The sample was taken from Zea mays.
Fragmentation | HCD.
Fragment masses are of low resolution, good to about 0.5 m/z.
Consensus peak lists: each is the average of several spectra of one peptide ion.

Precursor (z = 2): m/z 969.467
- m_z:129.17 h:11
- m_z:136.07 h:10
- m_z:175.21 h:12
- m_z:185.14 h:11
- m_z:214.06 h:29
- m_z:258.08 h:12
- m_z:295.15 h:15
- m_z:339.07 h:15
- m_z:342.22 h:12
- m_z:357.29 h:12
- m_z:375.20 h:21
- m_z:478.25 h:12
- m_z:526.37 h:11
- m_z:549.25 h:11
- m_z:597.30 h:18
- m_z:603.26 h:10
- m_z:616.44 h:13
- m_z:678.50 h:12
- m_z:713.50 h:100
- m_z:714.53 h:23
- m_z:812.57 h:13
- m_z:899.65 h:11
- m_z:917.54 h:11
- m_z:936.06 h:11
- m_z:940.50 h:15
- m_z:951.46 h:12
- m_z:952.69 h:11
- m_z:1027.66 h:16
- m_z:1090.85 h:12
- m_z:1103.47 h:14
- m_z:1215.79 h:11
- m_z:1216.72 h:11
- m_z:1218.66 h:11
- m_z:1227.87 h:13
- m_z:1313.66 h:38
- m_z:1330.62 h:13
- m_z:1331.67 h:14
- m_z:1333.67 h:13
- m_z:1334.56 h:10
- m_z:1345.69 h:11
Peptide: FM(+15.99)SSGVGNDGASVPQIVEK [very high]
PTMs: oxidation on M2
Matched intensity: 49%
Bond coverage: 9 of 18
Identified fragments: 713.50: y6+; 1313.66: y13+; 714.53: y6+ isotope; 375.20: y3+; 597.30: a6+; 1027.66: y10+; 295.15: b2+; 616.44: y5+; 812.57: y7+; 951.46: b10-NH3+; 357.29: y3-H2O+; 526.37: b5+; 129.17: y1-H2O+; 899.65: y8+